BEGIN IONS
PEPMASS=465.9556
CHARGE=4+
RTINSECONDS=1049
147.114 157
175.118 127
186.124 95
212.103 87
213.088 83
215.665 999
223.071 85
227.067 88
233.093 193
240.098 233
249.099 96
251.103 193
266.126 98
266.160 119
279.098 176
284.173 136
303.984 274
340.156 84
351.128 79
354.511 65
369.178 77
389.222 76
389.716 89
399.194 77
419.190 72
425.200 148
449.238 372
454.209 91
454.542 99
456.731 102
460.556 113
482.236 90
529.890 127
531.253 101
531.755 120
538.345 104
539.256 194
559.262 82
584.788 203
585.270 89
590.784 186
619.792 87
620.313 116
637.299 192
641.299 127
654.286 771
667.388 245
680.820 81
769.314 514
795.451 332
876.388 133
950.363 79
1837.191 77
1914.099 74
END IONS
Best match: EQQDSPDGKDSFQDHK, 90%
Mods: none
Precursor mass error: +0.6 ppm
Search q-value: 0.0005
Taxon: Bos taurus
Order not fixed by the main ion series: E1-D4, P6-D7, G8-K9, D10-Q13
Assigned peaks:
147.11,y1
240.10,b2-H2O
266.16,y2-H2O
284.17,y2
354.51,y9+++
399.19,y3
425.20,y11+++
454.21,y12+++
454.54,y12+++ 13C
531.25,y9++
531.76,y9++ 13C
637.30,y11++
680.82,y12++
876.39,y7

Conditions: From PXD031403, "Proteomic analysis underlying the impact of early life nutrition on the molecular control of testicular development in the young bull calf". Sample: Bos taurus. Sample conditions: material: testes parenchyma. The proteins underwent trypsin digestion. Measured on Q Exactive (HCD).